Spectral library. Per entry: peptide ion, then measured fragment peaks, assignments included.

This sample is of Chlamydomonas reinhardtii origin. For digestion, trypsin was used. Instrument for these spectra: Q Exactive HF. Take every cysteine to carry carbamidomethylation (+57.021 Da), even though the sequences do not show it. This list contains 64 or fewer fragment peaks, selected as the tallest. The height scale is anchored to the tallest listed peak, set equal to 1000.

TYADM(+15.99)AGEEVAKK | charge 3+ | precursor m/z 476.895
101.072 <26>
102.055 <27> = imm E
110.072 <58>
120.081 <23>
129.103 <177> = y1-H2O
130.087 <34> = y1-NH3
136.076 <152> = imm Y
141.066 <19>
147.113 <73> = y1
159.077 <23>
174.091 <18>
175.119 <86>
178.053 <32>
182.045 <27>
192.102 <54>
193.096 <25>
197.128 <18>
200.140 <71> = int AK
207.112 <36> = int YA-CO
210.026 <77>
215.139 <18>
235.107 <21> = int YA
237.124 <764> = a2
240.135 <20>
247.108 <22> = b2-H2O
257.198 <19> = y2-H2O
258.109 <34> = int AGE
261.110 <22>
263.070 <89> = int DM(+15.99)
265.119 <110> = b2
270.109 <41>
275.208 <105> = y2
299.612 <22>
302.135 <18>
316.115 <43> = int GEE
334.107 <172> = int ADM(+15.99)
346.245 <181> = y3
350.134 <60> = int YAD
360.236 <74>
387.150 <35> = int AGEE
405.143 <27> = int ADM(+15.99)A
415.186 <50> = int GEEV
430.231 <44>
445.314 <146> = y4
449.237 <88>
451.182 <81> = b4
457.748 <59> = y9-CH4SO(2+)
458.228 <84>
473.321 <57>
486.221 <70>
489.749 <145> = y9(2+)
515.266 <127> = y10-CH4SO(2+)
541.777 <89>
547.265 <154> = y10(2+)
550.784 <227> = y11-CH4SO(2+)
557.259 <56>
574.358 <198> = y5
582.784 <124> = y11(2+)
598.217 <62> = b5
657.900 <254>
703.402 <219> = y6
760.421 <1000> = y7
775.376 <171>
831.457 <966> = y8
Chance of being right: 99%

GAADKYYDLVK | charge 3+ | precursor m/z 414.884
101.072 <142> = a2
109.065 <22>
112.087 <12>
119.086 <15>
120.081 <99>
121.101 <16>
129.066 <100> = b2
129.103 <316> = y1-H2O
130.087 <122> = y1-NH3
133.086 <85>
136.076 <90> = imm Y
137.097 <20>
139.076 <31>
141.066 <25>
147.113 <154> = y1
149.096 <19>
153.091 <23>
155.082 <24>
159.078 <25> = int AD-CO
160.043 <25>
165.091 <18>
169.086 <49>
173.130 <27>
175.120 <84>
177.113 <48>
178.053 <44>
179.108 <25>
183.114 <29>
187.071 <19> = int AD
193.601 <72>
202.108 <61>
209.092 <31>
210.026 <85>
213.112 <27> = b5-H2O(2+)
216.123 <252>
226.119 <124>
229.119 <44> = int DL
234.147 <60>
244.131 <66> = int DK
246.182 <143> = y2
271.151 <78>
288.204 <55>
327.215 <286>
344.978 <233>
359.270 <120> = y3
371.230 <67>
386.193 <145>
392.182 <154> = int YDL
397.224 <198>
442.162 <391> = int YYD
474.296 <161> = y4
478.232 <124> = int ADKY
637.359 <471> = y5
800.421 <1000> = y6
Chance of being right: 99%